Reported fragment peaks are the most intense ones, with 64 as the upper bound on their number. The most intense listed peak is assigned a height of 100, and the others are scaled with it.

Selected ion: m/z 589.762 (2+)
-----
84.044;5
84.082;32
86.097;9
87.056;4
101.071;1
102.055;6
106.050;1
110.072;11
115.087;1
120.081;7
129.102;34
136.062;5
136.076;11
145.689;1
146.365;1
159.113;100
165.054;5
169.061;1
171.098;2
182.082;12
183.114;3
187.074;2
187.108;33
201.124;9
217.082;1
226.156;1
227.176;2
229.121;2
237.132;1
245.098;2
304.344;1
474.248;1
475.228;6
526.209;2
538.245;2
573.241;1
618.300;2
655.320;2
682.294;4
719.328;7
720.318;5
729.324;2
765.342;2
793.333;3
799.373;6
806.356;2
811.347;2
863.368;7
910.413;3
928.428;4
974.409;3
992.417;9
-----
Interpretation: SVEGSPM(+15.99)HGVY
Confidence: confident
Modifications: oxidation on M7; Molecular formula: C50H75N13O18S; Intensity explained: 62%; Bond coverage: 6 of 10; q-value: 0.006; Protein: Hepatocyte growth factor-regulated tyrosine kinase substrate (HGS, O14964); Location: 598-608; Observed mass: 1177.509 Da; Residues whose order the peaks leave open: S1-V2, P6-M7, H8-V10
Annotated peaks: y(1)+ at 182.08, y(4)+ at 475.23, y(6)+ at 719.33, y(7)+ at 806.36, y(8)+ at 863.37, y(9)+ at 992.42, b(2)+ at 187.11, y(6)-CH4SO+ at 655.32, y(8)-CH4SO+ at 799.37, y(9)-H2O+ at 974.41, a(2)+ at 159.11, int EG-H2O at 169.06, int EG at 187.07, int VE-CO at 201.12, int VE at 229.12, int PM(+15.99) at 245.10, int PM(+15.99)HGV at 538.25, Imm-E-H2O at 84.04, Imm-E at 102.06, Imm-H at 110.07, Imm-Y at 136.08

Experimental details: The sample under study is from Homo sapiens. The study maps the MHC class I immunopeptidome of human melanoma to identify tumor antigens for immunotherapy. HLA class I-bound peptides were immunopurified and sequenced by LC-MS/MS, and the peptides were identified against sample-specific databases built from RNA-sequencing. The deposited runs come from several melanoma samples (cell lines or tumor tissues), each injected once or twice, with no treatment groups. Sample details: extract: MHC class I immunoprecipitated peptides. Digestion: none; peptides measured without protease treatment. Spectrometer: orbitrap.